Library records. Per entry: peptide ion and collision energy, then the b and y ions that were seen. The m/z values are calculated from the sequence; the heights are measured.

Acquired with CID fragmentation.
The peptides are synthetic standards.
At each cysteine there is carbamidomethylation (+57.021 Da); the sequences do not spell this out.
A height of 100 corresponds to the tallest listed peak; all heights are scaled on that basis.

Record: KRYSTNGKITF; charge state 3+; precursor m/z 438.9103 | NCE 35
[1030.520 1] [y9]
[935.506 1] [b8]
[867.457 1] [y8]
[807.411 2] [b7]
[780.425 2] [y7]
[750.389 1] [b6]
[679.377 26] [y6]
[636.346 12] [b5]
[593.814 17] [y10++]
[575.322 100] [b10++]
[565.334 51] [y5]
[535.299 5] [b4]
[524.799 27] [b9++]
[515.764 46] [y9++]
[508.313 9] [y4]
[468.257 13] [b8++]
[448.267 2] [b3]
[434.232 1] [y8++]
[404.209 3] [b7++]
[375.698 5] [b6++]
[340.192 11] [y6++]
[318.677 10] [b5++]
[285.203 3] [b2]
[283.171 2] [y5++]
[268.153 12] [b4++]
[267.134 24] [y2]
[166.086 55] [y1]
[143.105 1] [b2++]

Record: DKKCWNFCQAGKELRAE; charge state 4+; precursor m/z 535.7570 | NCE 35
[1422.679 1] [y12]
[1395.593 1] [b11]
[1308.636 1] [y11]
[1267.535 1] [b9]
[1161.568 1] [y10]
[1139.476 1] [b8]
[1012.993 1] [y16++]
[1001.537 2] [y9]
[979.445 1] [b7]
[961.462 1] [b15++]
[948.946 1] [y15++]
[884.898 9] [y14++]
[883.411 1] [b14++]
[873.479 5] [y8]
[832.377 2] [b6]
[804.883 4] [y13++]
[802.442 11] [y7]
[762.348 6] [b12++]
[745.420 5] [y6]
[718.334 5] [b5]
[698.300 10] [b11++]
[675.665 7] [y16+++]
[669.790 6] [b10++]
[654.822 100] [y11++]
[641.310 6] [b15+++]
[632.966 30] [y15+++]
[617.325 38] [y5]
[590.268 8] [y14+++]
[581.288 60] [y10++]
[570.242 6] [b8++]
[551.582 4] [b13+++]
[536.924 1] [y13+++]
[532.255 1] [b4]
[508.568 14] [b12+++]
[501.272 11] [y9++]
[490.226 9] [b7++]
[488.283 26] [y4]
[474.898 6] [y12+++]
[446.862 3] [b10+++]
[437.243 19] [y8++]
[436.884 19] [y11+++]
[423.183 4] [b9+++]
[416.692 3] [b6++]
[401.725 7] [y7++]
[387.861 3] [y10+++]
[380.497 1] [b8+++]
[375.199 5] [y3]
[373.214 4] [y6++]
[372.224 2] [b3]
[359.671 5] [b5++]
[334.517 1] [y9+++]
[327.153 1] [b7+++]
[309.166 1] [y5++]
[291.831 1] [y8+++]
[278.131 1] [b6+++]
[268.152 1] [y7+++]
[249.145 1] [y6+++]
[244.129 3] [b2]
[240.116 1] [b5+++]
[219.098 2] [y2]
[188.103 1] [y3++]
[178.090 1] [b4+++]

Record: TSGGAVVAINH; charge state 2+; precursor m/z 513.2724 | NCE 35
[924.490 1] [y10]
[870.468 4] [b10]
[837.458 47] [y9]
[780.436 7] [y8]
[756.425 8] [b9]
[723.415 10] [y7]
[652.378 66] [y6]
[643.341 14] [b8]
[572.304 25] [b7]
[553.309 100] [y5]
[473.235 46] [b6]
[462.749 3] [y10++]
[454.241 54] [y4]
[419.233 3] [y9++]
[390.722 1] [y8++]
[383.204 20] [y3]
[374.167 20] [b5]
[362.211 1] [y7++]
[326.692 1] [y6++]
[303.130 3] [b4]
[277.158 1] [y5++]
[270.120 8] [y2]
[246.108 1] [b3]
[189.087 9] [b2]
[156.077 2] [y1]

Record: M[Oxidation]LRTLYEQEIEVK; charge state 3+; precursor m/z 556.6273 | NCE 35
[1422.693 1] [b11]
[1251.647 1] [y10]
[1180.567 3] [b9]
[1150.599 1] [y9]
[1051.524 2] [b8]
[1037.515 10] [y8]
[923.466 22] [b7]
[874.452 36] [y7]
[794.423 62] [b6]
[761.385 53] [b12++]
[760.920 3] [y12++]
[745.409 78] [y6]
[711.850 78] [b11++]
[704.378 20] [y11++]
[647.329 36] [b10++]
[631.360 77] [b5]
[626.327 2] [y10++]
[617.350 71] [y5]
[590.787 77] [b9++]
[575.803 1] [y9++]
[526.266 74] [b8++]
[519.261 50] [y8++]
[518.276 8] [b4]
[488.308 53] [y4]
[462.236 100] [b7++]
[437.729 18] [y7++]
[417.228 5] [b3]
[397.715 36] [b6++]
[375.224 35] [y3]
[373.208 18] [y6++]
[316.183 15] [b5++]
[309.179 1] [y5++]
[261.127 4] [b2]
[259.641 1] [b4++]
[246.181 23] [y2]
[209.118 1] [b3++]
[188.116 1] [y3++]

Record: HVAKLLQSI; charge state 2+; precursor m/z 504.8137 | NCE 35
[877.525 2] [b8]
[871.561 21] [y8]
[790.493 11] [b7]
[772.493 100] [y7]
[701.456 6] [y6]
[662.435 12] [b6]
[573.361 2] [y5]
[549.351 3] [b5]
[460.277 2] [y4]
[439.266 17] [b8++]
[436.284 2] [y8++]
[436.267 2] [b4]
[395.750 9] [b7++]
[351.231 1] [y6++]
[347.193 3] [y3]
[331.721 1] [b6++]
[308.172 3] [b3]
[275.179 1] [b5++]
[237.135 42] [b2]
[219.134 5] [y2]
[218.637 1] [b4++]

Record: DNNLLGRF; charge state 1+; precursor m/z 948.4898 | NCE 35
[833.463 100] [y7]
[783.411 9] [b7]
[719.420 2] [y6]
[627.310 1] [b6]
[605.377 2] [y5]
[570.288 2] [b5]
[492.293 1] [y4]
[457.204 3] [b4]
[379.209 1] [y3]
[344.120 2] [b3]
[322.187 1] [y2]